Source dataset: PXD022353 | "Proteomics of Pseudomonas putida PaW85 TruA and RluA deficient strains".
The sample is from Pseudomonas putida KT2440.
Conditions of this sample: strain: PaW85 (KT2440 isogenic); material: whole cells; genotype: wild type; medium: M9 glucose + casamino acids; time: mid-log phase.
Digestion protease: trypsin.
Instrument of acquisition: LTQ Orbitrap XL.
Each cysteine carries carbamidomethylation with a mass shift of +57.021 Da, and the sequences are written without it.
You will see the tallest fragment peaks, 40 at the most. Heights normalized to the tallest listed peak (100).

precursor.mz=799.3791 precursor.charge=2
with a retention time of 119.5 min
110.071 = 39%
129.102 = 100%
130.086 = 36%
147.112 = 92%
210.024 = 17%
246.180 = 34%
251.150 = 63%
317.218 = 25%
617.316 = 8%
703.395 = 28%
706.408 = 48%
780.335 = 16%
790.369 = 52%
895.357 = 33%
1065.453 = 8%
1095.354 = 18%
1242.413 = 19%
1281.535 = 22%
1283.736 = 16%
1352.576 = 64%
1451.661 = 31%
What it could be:
- ERFTMDDGLSEAVK 90%
Modified residues: none
Molecular formula: C67H108N18O25S
Calculated monoisotopic mass: 1596.7454 Da
Error: -1.1 ppm
Bonds covered: 5 of 13
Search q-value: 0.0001
From protein: Valine--tRNA ligase (valS, Q88P76)
Measured neutral mass: 1596.744 Da
Annotated peaks: {"129.102": "y1-H2O", "130.086": "y1-NH3", "147.112": "y1", "246.180": "y2", "317.218": "y3", "703.395": "y7", "780.335": "b6", "790.369": "p-H2O++", "895.357": "b7", "1281.535": "b11", "1352.576": "b12"}